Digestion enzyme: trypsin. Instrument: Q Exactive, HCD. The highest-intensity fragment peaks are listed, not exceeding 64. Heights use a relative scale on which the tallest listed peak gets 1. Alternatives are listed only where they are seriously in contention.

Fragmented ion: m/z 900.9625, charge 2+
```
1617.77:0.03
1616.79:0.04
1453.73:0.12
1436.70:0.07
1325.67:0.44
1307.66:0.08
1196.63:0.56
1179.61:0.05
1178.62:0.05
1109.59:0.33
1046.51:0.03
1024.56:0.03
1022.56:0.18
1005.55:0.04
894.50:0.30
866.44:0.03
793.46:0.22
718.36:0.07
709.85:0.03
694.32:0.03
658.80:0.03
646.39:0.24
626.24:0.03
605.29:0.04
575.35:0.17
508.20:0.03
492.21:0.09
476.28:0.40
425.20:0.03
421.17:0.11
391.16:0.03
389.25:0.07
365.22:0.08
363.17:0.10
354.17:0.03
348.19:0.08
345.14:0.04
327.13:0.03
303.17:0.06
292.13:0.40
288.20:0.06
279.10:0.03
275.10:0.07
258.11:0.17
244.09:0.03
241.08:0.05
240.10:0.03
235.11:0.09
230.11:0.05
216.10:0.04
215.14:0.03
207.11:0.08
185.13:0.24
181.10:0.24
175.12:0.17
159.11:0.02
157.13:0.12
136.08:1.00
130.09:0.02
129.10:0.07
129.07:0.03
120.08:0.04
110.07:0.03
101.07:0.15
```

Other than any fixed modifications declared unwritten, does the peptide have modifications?
No, there is none to report.

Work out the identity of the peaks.
175.12 y1, 288.20 y2, 389.25 y3, 476.28 y4, 575.35 y5, 646.39 y6, 793.46 y7, 894.50 y8, 1022.56 y9, 1109.59 y10, 1196.63 y11, 1325.67 y12, 1453.73 y13, 1616.79 y14, 185.13 b2, 348.19 b3, 605.29 b5, 1178.62 y11-H2O, 1307.66 y12-H2O, 1436.70 y13-NH3, 718.36 y13-H2O 2+, 157.13 a2, 207.11 internal-AY-CO, 215.14 internal-TL, 216.10 internal-SQ, 230.11 internal-QT, 235.11 internal-AY, 240.10 internal-QE-H2O, 258.11 internal-QE, 292.13 internal-YQ, 363.17 internal-AYQ, 421.17 internal-YQE, 492.21 internal-AYQE, 508.20 internal-YQES, 101.07 imm Q, 120.08 imm F, 136.08 imm Y, 1179.61 y11-H2O 13C

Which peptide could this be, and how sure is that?
IAYQESSQTFAVSTLR - very high

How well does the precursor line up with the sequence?
theoretical_mz=900.9600; error=+2.8 ppm.

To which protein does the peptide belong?
DNA damage-binding protein 1 (pic, Q9XYZ5), residues 723 to 738.